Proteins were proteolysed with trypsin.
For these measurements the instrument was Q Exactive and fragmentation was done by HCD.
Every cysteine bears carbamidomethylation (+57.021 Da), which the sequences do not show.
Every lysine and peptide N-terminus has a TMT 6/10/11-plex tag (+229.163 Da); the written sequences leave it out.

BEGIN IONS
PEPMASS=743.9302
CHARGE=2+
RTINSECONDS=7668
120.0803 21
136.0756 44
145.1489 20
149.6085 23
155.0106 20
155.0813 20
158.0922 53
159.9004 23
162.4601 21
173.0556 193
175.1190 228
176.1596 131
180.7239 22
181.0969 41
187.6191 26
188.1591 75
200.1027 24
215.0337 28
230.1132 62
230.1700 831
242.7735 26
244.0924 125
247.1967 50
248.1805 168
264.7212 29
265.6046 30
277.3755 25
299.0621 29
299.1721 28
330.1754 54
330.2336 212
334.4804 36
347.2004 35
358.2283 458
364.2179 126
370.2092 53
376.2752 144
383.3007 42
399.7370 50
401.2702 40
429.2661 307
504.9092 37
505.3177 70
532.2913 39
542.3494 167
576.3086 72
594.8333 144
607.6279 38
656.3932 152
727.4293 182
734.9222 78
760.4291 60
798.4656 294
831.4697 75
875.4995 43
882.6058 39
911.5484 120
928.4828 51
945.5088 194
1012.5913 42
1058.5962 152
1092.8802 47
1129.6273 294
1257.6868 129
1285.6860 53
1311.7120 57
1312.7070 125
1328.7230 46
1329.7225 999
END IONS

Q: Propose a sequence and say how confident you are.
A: {"QAINAALTQATR": "near certain"}

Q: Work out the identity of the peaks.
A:
mz,ion
230.1700,whole tag
358.2283,b1
429.2661,b2
798.4656,b6
1129.6273,y11
175.1190,y1
330.2336,a1
945.5088,y9
727.4293,b5
542.3494,b3
1058.5962,y10
656.3932,b4
911.5484,b7
734.9222,precursor-H2O²⁺
831.4697,y8
576.3086,y5
230.1132,int. TQ
760.4291,y7
330.1754,y3-NH3
158.0922,y1-NH3
370.2092,int. AINA
928.4828,y9-NH3
1012.5913,b8
401.2702,a2
347.2004,y3
299.1721,int. AIN
200.1027,int. QA

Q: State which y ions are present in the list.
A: y1, y3, y5, y7, y8, y9, y10 and y11.

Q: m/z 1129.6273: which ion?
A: The peak at m/z 1129.6273 belongs to y11, i.e. the last 11 residues (AINAALTQATR), charge 1+.

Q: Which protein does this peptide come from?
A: Cadherin-related family member 2 (CDHR2, Q9BYE9), residues 1065 to 1076.

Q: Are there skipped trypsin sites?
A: There are none.